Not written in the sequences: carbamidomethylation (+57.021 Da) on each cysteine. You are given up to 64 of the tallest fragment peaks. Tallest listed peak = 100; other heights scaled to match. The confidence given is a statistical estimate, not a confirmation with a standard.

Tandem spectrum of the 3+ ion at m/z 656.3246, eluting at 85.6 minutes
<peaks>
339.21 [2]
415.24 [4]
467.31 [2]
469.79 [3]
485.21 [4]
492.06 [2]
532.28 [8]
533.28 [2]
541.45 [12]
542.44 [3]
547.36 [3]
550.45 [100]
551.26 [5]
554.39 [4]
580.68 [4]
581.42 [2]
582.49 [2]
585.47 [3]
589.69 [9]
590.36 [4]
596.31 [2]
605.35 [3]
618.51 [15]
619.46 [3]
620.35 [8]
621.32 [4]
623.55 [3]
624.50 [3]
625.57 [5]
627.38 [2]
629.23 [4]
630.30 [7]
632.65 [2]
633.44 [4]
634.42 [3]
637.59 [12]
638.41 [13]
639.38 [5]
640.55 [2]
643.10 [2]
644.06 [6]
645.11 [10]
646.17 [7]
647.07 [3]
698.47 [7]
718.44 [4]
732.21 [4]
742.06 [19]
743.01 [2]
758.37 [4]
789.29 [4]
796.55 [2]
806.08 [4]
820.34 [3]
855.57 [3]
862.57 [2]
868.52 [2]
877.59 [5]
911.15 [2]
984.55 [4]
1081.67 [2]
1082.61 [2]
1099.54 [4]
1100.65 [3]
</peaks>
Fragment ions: {"y14 2+": 742.06, "y12 2+": 618.51, "y10 2+": 541.45, "y11 2+": 589.69, "y5": 532.28, "y13 2+": 698.47, "b7": 789.29, "y9": 984.55, "b4": 485.21, "y7": 758.37, "b6": 732.21, "y10": 1081.67, "y5 M+1": 533.28}
Call: EQVQSCGPPPELLN[Deamidated]GNVK
Reliability: 85%
Other contenders: EQVQSCGPPPELLNGN[Deamidated]VK, 10%
The fragments leave the site open.
PTMs: deamidation on N14
Intensity explained: 24%
Bonds covered: 8 of 17
Protein's organism: Homo sapiens
Observed mass: 1965.952 Da

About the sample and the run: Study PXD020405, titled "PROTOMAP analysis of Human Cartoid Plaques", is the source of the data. Organism of origin: Homo sapiens. Conditions of this sample: material: carotid atherosclerotic plaque tissue; clinical group: carotid atherosclerosis; method: SDS-PAGE in-gel tryptic digest, label-free LC-MS/MS; fraction: gel band 1. Digestion enzyme: trypsin. The data were collected using CID fragmentation. MS2 resolution: low (0.5 m/z tolerance).